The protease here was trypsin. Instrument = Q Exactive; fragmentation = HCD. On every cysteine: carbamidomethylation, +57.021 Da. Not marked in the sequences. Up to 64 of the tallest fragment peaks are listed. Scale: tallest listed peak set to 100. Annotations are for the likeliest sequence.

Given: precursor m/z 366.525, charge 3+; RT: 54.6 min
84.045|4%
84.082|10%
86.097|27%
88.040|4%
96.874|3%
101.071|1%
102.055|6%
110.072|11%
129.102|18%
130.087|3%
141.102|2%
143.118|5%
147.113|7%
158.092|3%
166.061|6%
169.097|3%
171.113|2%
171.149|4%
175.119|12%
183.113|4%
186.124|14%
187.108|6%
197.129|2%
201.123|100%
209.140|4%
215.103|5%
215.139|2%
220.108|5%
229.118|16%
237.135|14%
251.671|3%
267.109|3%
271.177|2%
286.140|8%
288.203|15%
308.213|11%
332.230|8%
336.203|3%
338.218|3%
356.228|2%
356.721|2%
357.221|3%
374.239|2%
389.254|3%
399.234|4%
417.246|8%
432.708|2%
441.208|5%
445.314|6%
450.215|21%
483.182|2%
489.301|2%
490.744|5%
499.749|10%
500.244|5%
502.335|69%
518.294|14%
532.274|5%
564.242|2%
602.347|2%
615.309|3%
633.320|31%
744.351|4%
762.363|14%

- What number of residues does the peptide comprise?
  It has 9 residues.

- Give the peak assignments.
  m/z 84.045: imm. E-H2O
m/z 86.097: imm. L/I
m/z 88.040: imm. D
m/z 102.055: imm. E
m/z 110.072: imm. H
m/z 158.092: y1-NH3
m/z 171.149: a2
m/z 175.119: y1
m/z 271.177: y2-NH3
m/z 288.203: y2
m/z 336.203: b3
m/z 399.234: y3-H2O
m/z 417.246: y3
m/z 441.208: y7-H2O^2+
m/z 450.215: y7^2+
m/z 483.182: internal-HETD
m/z 490.744: y8-H2O^2+
m/z 499.749: y8^2+
m/z 532.274: y4
m/z 615.309: y5-H2O
m/z 633.320: y5
m/z 744.351: y6-H2O
m/z 762.363: y6

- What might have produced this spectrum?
  #1 VVHETDELR: very strong